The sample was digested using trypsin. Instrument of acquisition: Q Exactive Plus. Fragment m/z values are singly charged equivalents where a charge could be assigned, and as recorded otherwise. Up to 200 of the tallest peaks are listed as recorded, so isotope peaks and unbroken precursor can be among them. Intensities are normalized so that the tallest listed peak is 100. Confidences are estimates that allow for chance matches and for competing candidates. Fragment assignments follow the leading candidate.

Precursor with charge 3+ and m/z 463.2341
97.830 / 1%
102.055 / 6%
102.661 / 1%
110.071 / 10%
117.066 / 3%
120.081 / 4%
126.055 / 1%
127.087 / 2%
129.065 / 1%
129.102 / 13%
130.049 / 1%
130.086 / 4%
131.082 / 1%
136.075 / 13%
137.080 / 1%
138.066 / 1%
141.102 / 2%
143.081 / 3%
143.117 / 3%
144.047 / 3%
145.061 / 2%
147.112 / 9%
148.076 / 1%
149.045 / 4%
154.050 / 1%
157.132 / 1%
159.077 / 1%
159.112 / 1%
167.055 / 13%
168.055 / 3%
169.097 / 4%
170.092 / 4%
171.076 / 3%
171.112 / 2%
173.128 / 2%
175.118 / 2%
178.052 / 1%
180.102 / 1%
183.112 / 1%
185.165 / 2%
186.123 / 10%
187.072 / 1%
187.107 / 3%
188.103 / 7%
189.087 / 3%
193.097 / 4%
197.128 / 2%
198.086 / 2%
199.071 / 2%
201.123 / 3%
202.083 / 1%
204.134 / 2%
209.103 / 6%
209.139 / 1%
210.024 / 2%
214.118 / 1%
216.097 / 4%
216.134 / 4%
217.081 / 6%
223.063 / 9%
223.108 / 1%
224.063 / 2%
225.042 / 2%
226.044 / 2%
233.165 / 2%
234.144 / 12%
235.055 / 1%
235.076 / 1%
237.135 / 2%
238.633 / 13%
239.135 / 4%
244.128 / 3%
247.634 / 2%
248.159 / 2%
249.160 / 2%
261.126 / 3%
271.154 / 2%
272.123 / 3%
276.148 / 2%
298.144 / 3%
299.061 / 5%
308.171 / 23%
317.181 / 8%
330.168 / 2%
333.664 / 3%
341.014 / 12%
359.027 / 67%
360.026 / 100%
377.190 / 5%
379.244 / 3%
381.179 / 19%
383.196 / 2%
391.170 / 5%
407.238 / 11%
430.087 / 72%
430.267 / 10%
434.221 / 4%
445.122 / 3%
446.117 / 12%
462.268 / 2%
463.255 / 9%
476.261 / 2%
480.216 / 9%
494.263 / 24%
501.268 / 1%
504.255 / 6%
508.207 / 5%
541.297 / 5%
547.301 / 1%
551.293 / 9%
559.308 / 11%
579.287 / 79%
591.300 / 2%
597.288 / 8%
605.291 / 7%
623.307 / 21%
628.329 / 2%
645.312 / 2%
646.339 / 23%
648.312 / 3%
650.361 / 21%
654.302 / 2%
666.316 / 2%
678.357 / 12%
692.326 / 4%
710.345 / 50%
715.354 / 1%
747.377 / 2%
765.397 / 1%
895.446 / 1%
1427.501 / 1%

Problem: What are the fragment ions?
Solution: 147.112: y1, 234.144: y2, 381.179: y3, 494.263: y4, 247.634: y4++, 623.307: y5, 710.345: y6, 171.112: b2, 308.171: b3, 407.238: b4, 579.287: b5, 678.357: b6, 765.397: b7, 383.196: b7++, 504.255: b9++, 129.102: y1-H2O, 130.086: y1-NH3, 216.134: y2-H2O, 317.181: y3-CH4SO, 430.267: y4-CH4SO, 238.633: y4-H2O++, 559.308: y5-CH4SO, 605.291: y5-H2O, 646.339: y6-CH4SO, 692.326: y6-H2O, 747.377: b7-H2O, 143.117: a2, 379.244: a4, 551.293: a5, 650.361: a6, 480.216: int AHVD[+57.0215], 102.055: immonium E, 110.071: immonium H, 239.135: y4-H2O++ isotope

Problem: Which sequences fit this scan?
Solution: VAHVD[+57.0215]VSEIM[+15.9949]SK, 90%

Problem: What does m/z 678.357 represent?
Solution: Ion: b6. m/z: 678.357. Corresponds to the first 6 residues (VAHVDV), charge 1+.

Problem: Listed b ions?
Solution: b2, b3, b4, b5, b6, b7 and b9.

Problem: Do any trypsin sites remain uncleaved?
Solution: There are none.

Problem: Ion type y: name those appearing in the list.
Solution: y1, y2, y3, y4, y5 and y6.